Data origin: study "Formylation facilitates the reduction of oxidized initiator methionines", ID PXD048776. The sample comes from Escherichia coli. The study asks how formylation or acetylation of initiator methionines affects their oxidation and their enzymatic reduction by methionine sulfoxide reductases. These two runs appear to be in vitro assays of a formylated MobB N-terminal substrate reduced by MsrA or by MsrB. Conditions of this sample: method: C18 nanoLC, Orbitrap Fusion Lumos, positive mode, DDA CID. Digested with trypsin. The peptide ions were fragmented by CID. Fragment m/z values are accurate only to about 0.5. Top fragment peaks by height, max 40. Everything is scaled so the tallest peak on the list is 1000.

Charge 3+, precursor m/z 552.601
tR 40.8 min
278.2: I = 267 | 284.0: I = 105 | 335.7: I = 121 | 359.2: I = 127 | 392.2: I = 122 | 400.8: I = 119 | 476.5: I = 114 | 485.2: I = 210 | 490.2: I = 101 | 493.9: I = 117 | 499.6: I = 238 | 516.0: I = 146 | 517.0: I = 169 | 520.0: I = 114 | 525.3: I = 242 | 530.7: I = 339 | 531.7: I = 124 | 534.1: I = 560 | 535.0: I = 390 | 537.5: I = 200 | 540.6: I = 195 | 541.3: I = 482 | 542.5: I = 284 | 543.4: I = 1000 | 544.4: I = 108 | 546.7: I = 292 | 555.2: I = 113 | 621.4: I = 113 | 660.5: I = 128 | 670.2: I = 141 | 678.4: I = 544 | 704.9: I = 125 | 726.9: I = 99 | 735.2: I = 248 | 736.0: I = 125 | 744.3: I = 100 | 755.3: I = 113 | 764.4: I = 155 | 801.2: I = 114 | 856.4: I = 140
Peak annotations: y12^2 678.4; parent-18^3 546.7; y5^2 278.2; y13^2 735.2; y6 670.2; y8 856.4; y3 359.2; y6^2 335.7; b8^2 493.9; y11^2 621.4; y5 555.2; b2-17 284.0
Putative peptide: WNNNRN[+0.9840]GEDPVAIR
Assignment confidence: highly likely, 90%
Close rivals: WNNN[+0.9840]RNGEDPVAIR - less likely, 5%
Theoretical neutral mass: 1654.7812 Da
Share of listed intensity explained: 27%
Cleavages seen: 7 of 13
Organism: Escherichia coli
Neutral mass: 1654.781 Da